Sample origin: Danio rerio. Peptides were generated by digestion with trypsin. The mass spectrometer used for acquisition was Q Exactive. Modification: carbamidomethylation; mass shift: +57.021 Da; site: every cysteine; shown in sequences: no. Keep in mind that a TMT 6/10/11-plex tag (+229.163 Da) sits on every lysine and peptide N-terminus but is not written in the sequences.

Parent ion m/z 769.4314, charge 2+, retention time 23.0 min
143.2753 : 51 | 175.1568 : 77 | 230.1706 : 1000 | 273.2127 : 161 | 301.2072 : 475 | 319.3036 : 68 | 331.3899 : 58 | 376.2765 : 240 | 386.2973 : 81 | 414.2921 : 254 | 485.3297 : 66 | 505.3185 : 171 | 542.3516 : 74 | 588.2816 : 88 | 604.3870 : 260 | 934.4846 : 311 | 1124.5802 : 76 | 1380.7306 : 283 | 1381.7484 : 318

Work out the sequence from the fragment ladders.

Taking the precursor at m/z 769.4314 with its charge of 2+, we get a neutral mass of 1536.848 Da.

Start at 19.018 (water plus a proton) and follow the y series from the C-terminus:
y1 376.2765: +357.2587 = K(+229.16)
y2 505.3185: +129.0420 = E
y3 604.3870: +99.0685 = V
y? 1124.5802: +520.1932 = unidentified residues
Whole peptide (MH+) minus the last y ion: 413.28 = possibly A + L/I, after taking off the terminal +229.16 (order not shown)

The b ladder begins at 1.007 (a proton) and is read from the N-terminus:
b1 301.2072: +300.1999 = A with the terminal +229.16
b2 414.2921: +113.0849 = L/I
b3 485.3297: +71.0376 = A
b4 542.3516: +57.0219 = G
b? 934.4846: +392.1330 = unidentified residues
Going from the last b ion to the whole peptide (MH+ minus water): 585.36 = unidentified residues

Together the steps give ALAG[392.1330]VEK, with each open stretch written as its mass. L = Leu or Ile.

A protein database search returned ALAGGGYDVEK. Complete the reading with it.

Gap 392.1330 -> GGYD (392.133)
Peptide mass: 1536.855 Da (calculated).

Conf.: confident, 99%
Fragment assignments:
mz,ion
230.1706,whole tag
301.2072,b1
934.4846,b8
604.3870,y3
414.2921,b2
376.2765,y1
505.3185,y2
273.2127,a1
386.2973,a2
1124.5802,y9
542.3516,b4
485.3297,b3